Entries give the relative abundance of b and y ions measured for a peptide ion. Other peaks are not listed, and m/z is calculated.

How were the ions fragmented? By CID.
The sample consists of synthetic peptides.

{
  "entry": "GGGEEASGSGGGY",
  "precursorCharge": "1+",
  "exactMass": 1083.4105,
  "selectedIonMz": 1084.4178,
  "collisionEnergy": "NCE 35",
  "mzs": [353.146, 430.157, 440.178, 497.199, 501.194, 584.231, 588.226, 645.247, 655.268, 732.279, 784.311, 789.301, 846.322, 903.344, 913.353, 970.375, 1027.396],
  "intensities": [6, 2, 5, 20, 6, 100, 32, 21, 70, 39, 26, 31, 51, 61, 7, 32, 2],
  "assignment": ["y4", "b5", "y5", "y6", "b6", "y7", "b7", "b8", "y8", "b9", "y9", "b10", "b11", "b12", "y10", "y11", "y12"]
}

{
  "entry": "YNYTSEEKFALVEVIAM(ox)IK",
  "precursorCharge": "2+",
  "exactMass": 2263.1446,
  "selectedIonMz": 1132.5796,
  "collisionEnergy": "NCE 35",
  "mzs": [407.232, 478.269, 591.353, 690.422, 723.351, 758.299, 787.872, 819.464, 837.406, 861.971, 887.342, 893.949, 912.495, 918.533, 929.467, 994.026, 1015.437, 1031.617, 1102.654, 1162.505, 1233.542, 1249.722, 1346.626, 1377.817, 1445.695, 1506.860, 1574.737, 1635.903, 1673.806, 1722.935, 1786.890, 1857.927],
  "intensities": [9, 18, 18, 18, 18, 9, 18, 45, 18, 9, 18, 18, 18, 55, 9, 27, 27, 45, 82, 36, 45, 100, 45, 55, 64, 36, 27, 18, 27, 18, 27, 9],
  "assignment": ["y3", "y4", "y5", "y6", "b12++", "b6", "b13++", "y7", "b14++", "y15++", "b7", "b15++", "y16++", "y8", "b16++", "y17++", "b8", "y9", "y10", "b9", "b10", "y11", "b11", "y12", "b12", "y13", "b13", "y14", "b14", "y15", "b15", "b16"]
}

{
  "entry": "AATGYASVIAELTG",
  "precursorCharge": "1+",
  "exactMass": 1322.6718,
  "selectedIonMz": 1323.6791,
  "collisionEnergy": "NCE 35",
  "mzs": [535.251, 603.335, 721.352, 789.435, 834.436, 860.472, 905.473, 1034.515, 1147.599, 1248.647],
  "intensities": [2, 2, 4, 3, 16, 3, 9, 39, 69, 100],
  "assignment": ["b6", "y6", "b8", "y8", "b9", "y9", "b10", "b11", "b12", "b13"]
}